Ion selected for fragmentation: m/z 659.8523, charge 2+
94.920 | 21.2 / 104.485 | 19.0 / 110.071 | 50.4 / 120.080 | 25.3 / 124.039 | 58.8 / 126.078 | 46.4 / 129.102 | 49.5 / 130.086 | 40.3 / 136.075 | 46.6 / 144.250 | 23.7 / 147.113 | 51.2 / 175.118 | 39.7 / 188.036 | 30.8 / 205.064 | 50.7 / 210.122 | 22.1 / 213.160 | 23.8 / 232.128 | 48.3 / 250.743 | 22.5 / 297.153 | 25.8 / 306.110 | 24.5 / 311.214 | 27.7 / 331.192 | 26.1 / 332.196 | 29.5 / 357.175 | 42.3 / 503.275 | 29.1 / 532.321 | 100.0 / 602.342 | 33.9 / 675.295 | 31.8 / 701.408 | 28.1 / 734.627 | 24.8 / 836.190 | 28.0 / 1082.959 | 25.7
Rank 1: GM(ox)TAQLVVEQVK
Chance of being right: 0.99
Elemental formula: C56H99N15O19S; Theoretical neutral mass: 1317.6962 Da; Explained intensity: 30%; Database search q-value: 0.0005; Source protein: Radical SAM core domain-containing protein (NITMOv2_1729, A0A0K2GBA0); Species: Nitrospira moscoviensis; Observed mass: 1317.690 Da
Labelled peaks: 129.102 -> y1-18, 130.086 -> y1-17, 147.113 -> y1, 205.064 -> b2, 306.110 -> b3, 357.175 -> internal VEQ, 503.275 -> y4, 602.342 -> y5, 701.408 -> y6

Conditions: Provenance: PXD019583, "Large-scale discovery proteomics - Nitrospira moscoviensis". The specimen is from Nitrospira moscoviensis. Proteolysis: trypsin. Note that the instrument was Q Exactive.